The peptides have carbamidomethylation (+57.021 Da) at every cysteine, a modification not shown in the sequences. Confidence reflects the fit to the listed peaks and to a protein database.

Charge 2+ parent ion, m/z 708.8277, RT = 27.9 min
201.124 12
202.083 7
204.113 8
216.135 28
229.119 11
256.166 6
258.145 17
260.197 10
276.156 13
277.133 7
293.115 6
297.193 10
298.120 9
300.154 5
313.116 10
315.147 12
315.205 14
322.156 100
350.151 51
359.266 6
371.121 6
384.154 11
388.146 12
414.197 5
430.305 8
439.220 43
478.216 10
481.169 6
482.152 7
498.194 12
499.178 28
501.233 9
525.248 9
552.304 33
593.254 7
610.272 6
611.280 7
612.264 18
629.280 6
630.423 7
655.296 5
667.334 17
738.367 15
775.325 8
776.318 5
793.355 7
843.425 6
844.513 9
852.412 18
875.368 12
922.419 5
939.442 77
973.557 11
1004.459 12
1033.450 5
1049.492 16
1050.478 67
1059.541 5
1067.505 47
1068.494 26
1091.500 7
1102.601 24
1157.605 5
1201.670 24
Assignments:
276.156 y2 +EK
439.220 y3 +Y
552.304 y4 +L
667.334 y5 +D
738.367 y6 +A
852.412 y7 +N
939.442 y8 +S
1067.505 y9 +Q
350.151 b2 +YW
258.145 y2-H2O
922.419 y8-NH3
1049.492 y9-H2O
1050.478 y9-NH3
525.248 y9-H2O^2+
322.156 a2
201.124 int DL-CO
202.083 int SN
229.119 int DL
293.115 int YE
300.154 int ADL
315.147 int WQ
388.146 int SNAD
414.197 int NADL
Call: YWQSNADLYEK [very high, 99%]
Mods: none
Intensity explained: 58%
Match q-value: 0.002
Peptide ends: one end was not made by the enzyme
Residues whose order the peaks leave open: Y1-W2, E10-K11

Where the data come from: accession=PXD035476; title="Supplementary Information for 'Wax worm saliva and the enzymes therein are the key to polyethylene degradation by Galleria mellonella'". The sample was sourced from Galleria mellonella. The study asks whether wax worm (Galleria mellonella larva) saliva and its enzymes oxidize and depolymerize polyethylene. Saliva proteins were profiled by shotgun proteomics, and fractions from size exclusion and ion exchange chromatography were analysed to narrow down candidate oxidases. Sample conditions: material: saliva; time: larva; medium: beeswax. For digestion, trypsin was used. For these measurements the instrument was Q Exactive HF.